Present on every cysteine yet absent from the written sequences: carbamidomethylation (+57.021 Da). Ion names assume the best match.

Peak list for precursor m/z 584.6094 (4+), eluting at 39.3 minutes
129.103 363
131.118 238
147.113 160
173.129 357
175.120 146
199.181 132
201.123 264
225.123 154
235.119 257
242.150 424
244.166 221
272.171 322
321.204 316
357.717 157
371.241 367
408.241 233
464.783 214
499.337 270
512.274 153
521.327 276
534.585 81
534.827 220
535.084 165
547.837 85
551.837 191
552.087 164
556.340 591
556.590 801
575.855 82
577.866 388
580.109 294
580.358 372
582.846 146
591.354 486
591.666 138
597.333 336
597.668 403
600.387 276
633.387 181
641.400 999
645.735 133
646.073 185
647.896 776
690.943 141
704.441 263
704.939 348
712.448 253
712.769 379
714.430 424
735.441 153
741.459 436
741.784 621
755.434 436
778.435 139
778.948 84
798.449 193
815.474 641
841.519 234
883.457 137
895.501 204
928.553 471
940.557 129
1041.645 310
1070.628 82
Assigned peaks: y1 +R at 175.120; y2 +P at 272.171; y3 +V at 371.241; y4 +K at 499.337; y5 +T at 600.387; y6 +N at 714.430; y6++ at 357.717; y7 +T at 815.474; y7++ at 408.241; y8 +L at 928.553; y8++ at 464.783; y9 +L at 1041.645; y9++ at 521.327; y10++ +I at 577.866; y17+++ at 645.735; y19+++ +SL at 712.448; y19++++ at 534.585; y20+++ +S at 741.459; y20++++ at 556.340; b2 +IS at 201.123; b9 at 940.557; b11++ +LQ at 591.354; b12++ +I at 647.896; b13++ +L at 704.441; y7-NH3 at 798.449; y11-NH3++ at 633.387; b7-NH3 at 755.434; b11-NH3++ at 582.846; a2 at 173.129; precursor-H2O++++ at 580.109; precursor-NH3++++ at 580.358; internal-LQ at 242.150; y20++++ isotope at 556.590; y17+++ isotope at 646.073; b13++ isotope at 704.939
Putative peptide: ISSLKRSPALQILLTNTKVPR
Conf.: 0.99
Close rivals: n/a
Chemical formula: C104H187N31O29; Monoisotopic mass: 2334.4111 Da; Error: -1.1 ppm; Intensity explained: 63%; Cleavages seen: 14 of 20; From protein: Mevalonate kinase (MVK, Q03426); Species: Homo sapiens; Order taken from the database: S3-L4, K5-A9, L10-Q11

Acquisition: organism=Homo sapiens. Digestion was done with trypsin. Note that fragmentation was by HCD.